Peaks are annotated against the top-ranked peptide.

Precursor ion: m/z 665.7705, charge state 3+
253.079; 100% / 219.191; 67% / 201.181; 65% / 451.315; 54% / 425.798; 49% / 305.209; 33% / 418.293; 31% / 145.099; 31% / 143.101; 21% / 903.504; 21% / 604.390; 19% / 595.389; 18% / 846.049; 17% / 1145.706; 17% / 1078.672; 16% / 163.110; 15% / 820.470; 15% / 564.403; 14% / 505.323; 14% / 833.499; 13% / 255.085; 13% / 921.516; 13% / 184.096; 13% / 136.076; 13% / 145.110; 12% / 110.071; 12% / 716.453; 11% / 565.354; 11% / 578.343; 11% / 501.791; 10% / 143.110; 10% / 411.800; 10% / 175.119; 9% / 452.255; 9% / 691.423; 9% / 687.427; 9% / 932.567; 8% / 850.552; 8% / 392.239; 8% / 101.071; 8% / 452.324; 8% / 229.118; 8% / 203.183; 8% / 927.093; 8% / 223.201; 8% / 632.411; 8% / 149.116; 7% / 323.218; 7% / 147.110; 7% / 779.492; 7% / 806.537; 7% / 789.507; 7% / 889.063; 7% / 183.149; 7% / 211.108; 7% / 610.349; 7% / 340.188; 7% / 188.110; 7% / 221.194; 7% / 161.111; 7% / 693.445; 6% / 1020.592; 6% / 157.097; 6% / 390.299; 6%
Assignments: 451.315 y1; 564.403 y2; 693.445 y3; 806.537 y4; 1145.706 y7; 789.507 y8^2; 418.293 b1; 425.798 b2^2; 595.389 b5^2; 716.453 b7^2; 390.299 a1; 340.188 PLE internal; 305.209 intact tag
Suggested sequence: (itraq8)-LK(itraq8)PLEIELK(itraq8) 99%
PTMs: an iTRAQ 8-plex tag on the N-terminus, an iTRAQ 8-plex tag on K2 and an iTRAQ 8-plex tag on K9
Calculated monoisotopic mass: 1994.2908 Da
Bond coverage: 6 of 8
Organism: Penaeus vannamei
Neutral mass: 1994.290 Da

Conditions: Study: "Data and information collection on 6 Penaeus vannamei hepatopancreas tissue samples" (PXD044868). Taxonomy: Penaeus vannamei. Conditions of this sample: material: hepatopancreas; treatment: white spot syndrome virus infection; time: 12 h post infection. The enzyme used for digestion was trypsin. Instrument = Q Exactive HF.